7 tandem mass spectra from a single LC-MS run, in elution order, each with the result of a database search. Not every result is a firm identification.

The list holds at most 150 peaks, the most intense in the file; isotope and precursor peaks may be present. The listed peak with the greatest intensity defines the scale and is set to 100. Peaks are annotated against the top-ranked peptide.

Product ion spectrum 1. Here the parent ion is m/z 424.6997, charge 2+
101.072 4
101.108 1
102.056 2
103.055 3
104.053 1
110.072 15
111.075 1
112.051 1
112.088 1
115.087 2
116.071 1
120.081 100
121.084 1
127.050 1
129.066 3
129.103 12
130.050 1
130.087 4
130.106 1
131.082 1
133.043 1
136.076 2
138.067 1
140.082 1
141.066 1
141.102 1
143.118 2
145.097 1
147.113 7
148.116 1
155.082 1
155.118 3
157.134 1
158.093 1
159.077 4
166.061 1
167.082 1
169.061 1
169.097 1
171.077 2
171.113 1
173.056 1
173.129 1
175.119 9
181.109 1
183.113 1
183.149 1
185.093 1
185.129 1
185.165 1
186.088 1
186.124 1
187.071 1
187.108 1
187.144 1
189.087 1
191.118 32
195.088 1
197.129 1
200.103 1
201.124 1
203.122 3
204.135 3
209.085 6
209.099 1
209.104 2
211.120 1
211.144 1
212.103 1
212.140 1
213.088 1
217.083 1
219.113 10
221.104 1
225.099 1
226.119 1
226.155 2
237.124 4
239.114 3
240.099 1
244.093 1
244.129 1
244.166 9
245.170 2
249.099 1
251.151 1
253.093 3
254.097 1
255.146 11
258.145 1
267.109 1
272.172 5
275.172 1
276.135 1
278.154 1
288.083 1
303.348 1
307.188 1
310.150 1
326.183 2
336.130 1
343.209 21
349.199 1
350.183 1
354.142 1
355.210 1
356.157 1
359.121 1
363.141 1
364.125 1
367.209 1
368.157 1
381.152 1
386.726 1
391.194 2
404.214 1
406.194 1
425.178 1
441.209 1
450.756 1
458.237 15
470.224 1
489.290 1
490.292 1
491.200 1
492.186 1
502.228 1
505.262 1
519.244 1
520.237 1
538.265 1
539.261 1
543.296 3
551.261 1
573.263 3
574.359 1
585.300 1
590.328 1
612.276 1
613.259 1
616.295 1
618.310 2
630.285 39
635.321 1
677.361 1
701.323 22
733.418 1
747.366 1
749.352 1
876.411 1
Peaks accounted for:
ion	m/z
immonium Q	101.072
immonium E	102.056
immonium R-NH3	112.088
immonium F	120.081
immonium F 13C	121.084
y1-NH3	158.093
internal-GE-CO	159.077
internal-GE-H2O	169.061
y1	175.119
internal-QG	186.088
internal-GE	187.071
internal-DQ	244.093
y2-NH3	255.146
y2	272.172
y4-NH3	441.209
y4	458.237
y6	701.323
First choice: FDQGEPR (prob. 0.60)
Precursor neutral mass: 847.385 Da

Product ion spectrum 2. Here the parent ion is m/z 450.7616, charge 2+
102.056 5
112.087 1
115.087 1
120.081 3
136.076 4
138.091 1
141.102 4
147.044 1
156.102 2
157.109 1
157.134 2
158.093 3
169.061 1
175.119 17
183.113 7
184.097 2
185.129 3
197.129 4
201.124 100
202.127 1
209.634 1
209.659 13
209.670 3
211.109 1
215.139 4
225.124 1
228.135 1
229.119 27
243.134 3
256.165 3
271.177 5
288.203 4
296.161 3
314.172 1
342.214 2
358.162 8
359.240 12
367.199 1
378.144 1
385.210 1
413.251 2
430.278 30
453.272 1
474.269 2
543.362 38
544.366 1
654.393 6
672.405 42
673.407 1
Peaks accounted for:
ion	m/z
immonium E	102.056
immonium R-NH3	112.087
y1-H2O	157.109
internal-LA-CO	157.134
y1-NH3	158.093
y1	175.119
internal-LA	185.129
a2	201.124
a2 13C	202.127
b2-H2O	211.109
internal-LE-CO	215.139
internal-LE-H2O	225.124
b2	229.119
internal-LE	243.134
internal-LAA	256.165
y2-NH3	271.177
y2	288.203
internal-ELA-H2O	296.161
internal-ELA	314.172
y3-NH3	342.214
b3	358.162
y3	359.240
internal-ELAA	385.210
y4-NH3	413.251
y4	430.278
y5	543.362
y5 13C	544.366
y6-H2O	654.393
y6	672.405
y6 13C	673.407
First choice: DLELAALR (prob. 0.98)
Elemental formula: C39H69N11O13
Monoisotopic mass: 899.5076 Da
Precursor neutral mass: 899.509 Da
Residues whose order the peaks leave open: D1-L2

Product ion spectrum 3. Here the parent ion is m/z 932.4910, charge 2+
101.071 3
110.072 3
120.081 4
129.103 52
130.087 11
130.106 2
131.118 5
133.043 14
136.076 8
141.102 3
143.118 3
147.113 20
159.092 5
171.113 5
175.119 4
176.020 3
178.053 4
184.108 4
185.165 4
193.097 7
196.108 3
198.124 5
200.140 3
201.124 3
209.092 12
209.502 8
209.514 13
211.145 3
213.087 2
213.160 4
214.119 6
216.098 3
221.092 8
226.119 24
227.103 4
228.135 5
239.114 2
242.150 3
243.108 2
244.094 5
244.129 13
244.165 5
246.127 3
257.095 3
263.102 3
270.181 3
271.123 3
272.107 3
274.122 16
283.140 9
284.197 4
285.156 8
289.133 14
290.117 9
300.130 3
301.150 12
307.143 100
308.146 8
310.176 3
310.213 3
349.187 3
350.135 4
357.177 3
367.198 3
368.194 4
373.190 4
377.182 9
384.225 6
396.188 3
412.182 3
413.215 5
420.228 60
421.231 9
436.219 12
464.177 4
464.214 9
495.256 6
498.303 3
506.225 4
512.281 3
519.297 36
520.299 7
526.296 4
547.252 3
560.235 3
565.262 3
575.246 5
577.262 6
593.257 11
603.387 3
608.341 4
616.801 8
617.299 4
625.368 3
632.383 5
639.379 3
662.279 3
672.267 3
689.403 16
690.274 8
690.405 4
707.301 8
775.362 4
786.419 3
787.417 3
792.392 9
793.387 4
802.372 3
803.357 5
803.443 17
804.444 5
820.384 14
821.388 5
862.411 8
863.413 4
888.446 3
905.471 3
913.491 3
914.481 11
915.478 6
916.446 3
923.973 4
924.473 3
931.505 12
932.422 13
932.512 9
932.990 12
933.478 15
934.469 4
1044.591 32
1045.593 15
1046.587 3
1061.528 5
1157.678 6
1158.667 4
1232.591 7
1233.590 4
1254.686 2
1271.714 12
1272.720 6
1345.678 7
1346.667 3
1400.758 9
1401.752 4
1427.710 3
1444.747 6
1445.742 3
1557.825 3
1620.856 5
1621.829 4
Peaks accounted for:
ion	m/z
immonium Q	101.071
y1-H2O	129.103
y1-NH3	130.087
y1-H2O 13C	130.106
immonium C(cam)	133.043
immonium Y	136.076
internal-GI-CO	143.118
y1	147.113
internal-GI	171.113
internal-IV-CO	185.165
internal-GY-CO	193.097
internal-NI-CO	200.140
internal-IV	213.160
internal-EN-CO	216.098
internal-GY	221.092
b2-H2O	226.119
b2-NH3	227.103
internal-NI	228.135
internal-LQ	242.150
internal-QN	243.108
internal-EN	244.094
b2	244.129
internal-LC[Carbamidomethyl]-CO	246.127
internal-GIV	270.181
internal-LC[Carbamidomethyl]	274.122
b3-H2O	283.140
internal-NGI	285.156
y2-H2O	289.133
y2-NH3	290.117
internal-QNG	300.130
b3	301.150
y2	307.143
y2 13C	308.146
internal-KGY	349.187
internal-GYE	350.135
internal-ENI	357.177
internal-VLC[Carbamidomethyl]	373.190
internal-NGIV	384.225
internal-LQNG	413.215
y3	420.228
y3 13C	421.231
a4	436.219
internal-GYEN	464.177
b4	464.214
y4	519.297
y4 13C	520.299
a5	565.262
b5-H2O	575.246
b5	593.257
b11²⁺	616.801
b11²⁺ 13C	617.299
y5	632.383
y6	689.403
b6-NH3	690.274
y6 13C	690.405
b6	707.301
y7-NH3	786.419
y7-NH3 13C	787.417
a7	792.392
b7-H2O	802.372
b7-NH3	803.357
y7	803.443
y7 13C	804.444
b7	820.384
b7 13C	821.388
y8-NH3	914.481
y8-NH3 13C	915.478
b8-NH3	916.446
precursor-NH3²⁺	923.973
precursor-NH3²⁺ 13C	924.473
y9	1044.591
y9 13C	1045.593
b9	1061.528
y10	1157.678
b11	1232.591
b11 13C	1233.590
y11-NH3	1254.686
y11	1271.714
y11 13C	1272.720
b12	1345.678
y12	1400.758
y12 13C	1401.752
b13-NH3	1427.710
b13	1444.747
b13 13C	1445.742
b14	1557.825
y14	1620.856
First choice: DKGYENILQNGIVLC[Carbamidomethyl]K (prob. 0.99)
Elemental formula: C81H134N22O26S
Monoisotopic mass: 1862.9560 Da
Precursor neutral mass: 1862.967 Da
Residues whose order the peaks leave open: D1-K2, L8-Q9

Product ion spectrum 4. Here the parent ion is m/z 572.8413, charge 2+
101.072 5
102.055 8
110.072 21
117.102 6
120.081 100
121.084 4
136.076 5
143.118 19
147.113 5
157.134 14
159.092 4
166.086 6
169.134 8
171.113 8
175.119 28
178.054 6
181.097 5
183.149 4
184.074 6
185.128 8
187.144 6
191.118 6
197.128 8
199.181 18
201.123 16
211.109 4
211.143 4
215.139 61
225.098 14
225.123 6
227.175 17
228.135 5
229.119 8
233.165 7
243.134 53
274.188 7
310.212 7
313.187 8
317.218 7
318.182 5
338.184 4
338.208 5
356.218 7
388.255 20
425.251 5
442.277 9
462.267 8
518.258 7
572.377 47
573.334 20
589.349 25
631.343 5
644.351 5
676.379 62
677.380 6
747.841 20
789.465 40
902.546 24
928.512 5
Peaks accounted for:
ion	m/z
a1	102.055
immonium F	120.081
immonium F 13C	121.084
y1	175.119
internal-PL-CO	183.149
internal-LL-CO	199.181
internal-LS	201.123
internal-PL	211.143
a2	215.139
b2-H2O	225.123
internal-LL	227.175
b2	243.134
b3-H2O	338.208
b3	356.218
y4-NH3	425.251
y4	442.277
y5	589.349
y6	676.379
y6 13C	677.380
y7	789.465
y8	902.546
First choice: ELLLSFGPLR (prob. 0.95)
Elemental formula: C54H89N13O14
Monoisotopic mass: 1143.6652 Da
Precursor neutral mass: 1143.668 Da
Residues whose order the peaks leave open: E1-L2, G7-L9

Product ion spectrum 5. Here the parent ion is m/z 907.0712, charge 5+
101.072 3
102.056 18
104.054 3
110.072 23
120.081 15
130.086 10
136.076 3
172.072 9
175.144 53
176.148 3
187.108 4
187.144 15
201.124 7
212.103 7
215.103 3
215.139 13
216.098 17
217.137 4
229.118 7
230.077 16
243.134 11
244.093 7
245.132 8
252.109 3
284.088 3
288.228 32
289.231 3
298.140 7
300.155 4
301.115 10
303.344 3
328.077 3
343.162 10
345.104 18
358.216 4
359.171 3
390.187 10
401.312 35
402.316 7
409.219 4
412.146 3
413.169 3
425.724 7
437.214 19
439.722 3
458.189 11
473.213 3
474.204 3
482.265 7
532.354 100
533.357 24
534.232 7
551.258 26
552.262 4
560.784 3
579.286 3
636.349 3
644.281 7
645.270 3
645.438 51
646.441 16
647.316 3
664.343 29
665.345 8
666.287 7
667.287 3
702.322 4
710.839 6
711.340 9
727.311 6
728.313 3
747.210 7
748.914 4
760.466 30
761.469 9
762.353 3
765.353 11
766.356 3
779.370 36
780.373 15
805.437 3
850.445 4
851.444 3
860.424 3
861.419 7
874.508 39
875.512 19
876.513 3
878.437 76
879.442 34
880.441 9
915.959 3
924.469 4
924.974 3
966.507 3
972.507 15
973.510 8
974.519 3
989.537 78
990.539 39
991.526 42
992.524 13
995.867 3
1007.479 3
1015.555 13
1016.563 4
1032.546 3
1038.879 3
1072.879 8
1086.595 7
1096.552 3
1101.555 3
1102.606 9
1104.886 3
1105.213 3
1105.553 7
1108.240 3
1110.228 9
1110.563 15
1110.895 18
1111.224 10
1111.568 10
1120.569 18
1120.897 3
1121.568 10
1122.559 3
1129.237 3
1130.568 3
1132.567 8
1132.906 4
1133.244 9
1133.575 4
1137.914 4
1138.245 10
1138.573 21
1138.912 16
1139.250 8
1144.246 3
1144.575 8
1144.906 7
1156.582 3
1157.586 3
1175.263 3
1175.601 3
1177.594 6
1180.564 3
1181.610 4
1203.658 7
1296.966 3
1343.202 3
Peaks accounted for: no assignments
First choice: unidentified
Precursor neutral mass: 4530.320 Da

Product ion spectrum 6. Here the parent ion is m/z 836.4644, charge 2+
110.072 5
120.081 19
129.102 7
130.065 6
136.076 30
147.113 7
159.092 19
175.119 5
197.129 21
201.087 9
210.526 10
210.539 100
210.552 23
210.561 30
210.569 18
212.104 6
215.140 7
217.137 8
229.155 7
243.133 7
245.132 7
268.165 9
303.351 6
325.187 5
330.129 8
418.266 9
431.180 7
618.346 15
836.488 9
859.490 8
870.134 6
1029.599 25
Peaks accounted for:
ion	m/z
y1-H2O	129.102
y1	147.113
b2-H2O	197.129
b2	215.140
b3-H2O	268.165
internal-AEE	330.129
y4	418.266
internal-TAEE	431.180
y6	618.346
y9	859.490
y11	1029.599
First choice: ITAEEVGIAAVAEALSK (prob. 0.90)
Elemental formula: C73H126N18O26
Monoisotopic mass: 1670.9091 Da
Precursor neutral mass: 1670.914 Da
Residues whose order the peaks leave open: I1-T2, A3-V6, G7-I8, A9-V11, A12-E13, A14-S16

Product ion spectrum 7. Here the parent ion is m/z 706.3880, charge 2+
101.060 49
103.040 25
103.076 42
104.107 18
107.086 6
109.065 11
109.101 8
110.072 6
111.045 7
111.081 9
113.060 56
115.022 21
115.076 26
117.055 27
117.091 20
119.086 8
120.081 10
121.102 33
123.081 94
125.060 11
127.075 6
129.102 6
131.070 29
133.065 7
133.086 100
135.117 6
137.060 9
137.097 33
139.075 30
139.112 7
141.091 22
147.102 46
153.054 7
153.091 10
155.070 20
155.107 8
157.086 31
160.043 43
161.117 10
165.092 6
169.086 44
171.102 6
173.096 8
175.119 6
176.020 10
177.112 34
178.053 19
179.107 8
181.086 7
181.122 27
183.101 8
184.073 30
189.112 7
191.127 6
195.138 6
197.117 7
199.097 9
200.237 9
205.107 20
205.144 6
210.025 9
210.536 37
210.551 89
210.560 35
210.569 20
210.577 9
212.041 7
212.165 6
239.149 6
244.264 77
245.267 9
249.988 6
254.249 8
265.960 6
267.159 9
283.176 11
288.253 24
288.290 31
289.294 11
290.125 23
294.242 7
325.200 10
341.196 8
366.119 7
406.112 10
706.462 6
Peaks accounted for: no assignments
First choice: unassigned
Precursor neutral mass: 1410.761 Da

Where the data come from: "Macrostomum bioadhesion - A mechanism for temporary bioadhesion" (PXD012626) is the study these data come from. The sample was sourced from Macrostomum lignano. Sample conditions: strain: DV1; material: tail tissue; extract: deglycosylated. Proteins were digested with trypsin. The fragmentation method was HCD, and the measurements were made on Q Exactive.